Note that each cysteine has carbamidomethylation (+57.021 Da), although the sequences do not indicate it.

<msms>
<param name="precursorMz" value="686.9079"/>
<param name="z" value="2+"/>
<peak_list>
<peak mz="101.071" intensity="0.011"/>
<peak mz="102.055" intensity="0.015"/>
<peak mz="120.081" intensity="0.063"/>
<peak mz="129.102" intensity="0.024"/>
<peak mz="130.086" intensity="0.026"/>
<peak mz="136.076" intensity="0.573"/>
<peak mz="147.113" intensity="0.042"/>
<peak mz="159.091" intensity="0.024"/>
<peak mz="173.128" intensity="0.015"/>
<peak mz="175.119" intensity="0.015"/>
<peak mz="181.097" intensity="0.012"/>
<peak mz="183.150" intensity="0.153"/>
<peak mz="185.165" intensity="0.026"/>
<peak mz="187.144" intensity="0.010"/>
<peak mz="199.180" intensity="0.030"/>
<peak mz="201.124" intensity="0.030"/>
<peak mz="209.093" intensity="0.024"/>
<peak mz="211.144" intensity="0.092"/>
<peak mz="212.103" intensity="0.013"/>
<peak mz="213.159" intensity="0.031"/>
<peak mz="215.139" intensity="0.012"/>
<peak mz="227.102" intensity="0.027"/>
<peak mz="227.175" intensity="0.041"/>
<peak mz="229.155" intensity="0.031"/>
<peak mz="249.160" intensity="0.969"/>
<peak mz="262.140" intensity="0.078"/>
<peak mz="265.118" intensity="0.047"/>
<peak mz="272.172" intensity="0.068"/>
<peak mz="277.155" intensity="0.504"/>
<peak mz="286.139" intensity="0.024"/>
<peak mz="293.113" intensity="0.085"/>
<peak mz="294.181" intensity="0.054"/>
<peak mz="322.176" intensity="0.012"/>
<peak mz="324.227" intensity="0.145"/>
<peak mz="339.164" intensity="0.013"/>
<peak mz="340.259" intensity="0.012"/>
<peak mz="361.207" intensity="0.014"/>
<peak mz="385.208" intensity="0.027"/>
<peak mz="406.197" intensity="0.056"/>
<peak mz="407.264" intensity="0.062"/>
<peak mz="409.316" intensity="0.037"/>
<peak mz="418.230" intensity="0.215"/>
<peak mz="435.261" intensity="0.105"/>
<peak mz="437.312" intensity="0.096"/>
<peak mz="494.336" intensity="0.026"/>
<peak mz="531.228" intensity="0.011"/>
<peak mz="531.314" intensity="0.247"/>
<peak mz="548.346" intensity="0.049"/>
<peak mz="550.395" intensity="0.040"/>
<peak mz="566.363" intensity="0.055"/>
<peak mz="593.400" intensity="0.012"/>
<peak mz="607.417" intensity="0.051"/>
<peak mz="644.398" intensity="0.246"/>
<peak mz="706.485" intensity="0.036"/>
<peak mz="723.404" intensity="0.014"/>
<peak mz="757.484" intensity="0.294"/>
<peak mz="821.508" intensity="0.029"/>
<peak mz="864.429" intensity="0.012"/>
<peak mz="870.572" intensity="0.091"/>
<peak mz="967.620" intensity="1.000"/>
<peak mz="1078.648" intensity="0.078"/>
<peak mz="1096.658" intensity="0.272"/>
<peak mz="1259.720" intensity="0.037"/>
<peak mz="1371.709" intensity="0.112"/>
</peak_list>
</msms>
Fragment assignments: 147.11 -> y1, 262.14 -> y2, 361.21 -> y3, 418.23 -> y4, 531.31 -> y5, 644.40 -> y6, 757.48 -> y7, 870.57 -> y8, 967.62 -> y9, 1096.66 -> y10, 1259.72 -> y11, 277.16 -> b2, 406.20 -> b3, 129.10 -> y1-H2O, 130.09 -> y1-NH3, 1078.65 -> y10-H2O, 249.16 -> a2, 183.15 -> int. PI-CO, 199.18 -> int. IL-CO, 209.09 -> int. EP-H2O, 211.14 -> int. PI, 227.10 -> int. EP, 227.18 -> int. IL, 265.12 -> int. YE-CO, 293.11 -> int. YE, 324.23 -> int. PIL, 340.26 -> int. ILL, 385.21 -> int. LGVD, 437.31 -> int. PILL, 550.40 -> int. PILLL, 607.42 -> int. PILLLG, 102.06 -> imm. E, 136.08 -> imm. Y
Hits: {"LYEPILLLGVDK": "99%"}
Elemental formula: C66H109N13O18 | Theoretical neutral mass: 1371.8014 Da | Precursor error: -0.1 ppm | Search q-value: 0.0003 | Source protein: 40S ribosomal protein S16 (SMACR_04917, A0A8S8ZN42) | Location: 47-58 | Precursor neutral mass: 1371.801 Da | Order not fixed by the main ion series: none

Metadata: In terms of species, the sample is from Sordaria macrospora. The study asks which proteins interact with the putative nucleoporin POM33 in Sordaria macrospora, and whether it anchors the STRIPAK complex. TagRFP-T pulldowns from a POM33-TagRFP-T complemented deletion strain were compared with a free TagRFP-T control strain, with three biological replicates in two independent experiments, followed by label-free quantification. Conditions of this sample: material: mycelium; medium: biomalt maize medium (BMM), liquid; time: 3 days growth; extract: anti-TagRFP-T pulldown, in-gel tryptic digest. Protease: trypsin. Instrument: Q Exactive HF. Charge deconvolution was applied to those fragments whose charge was readable.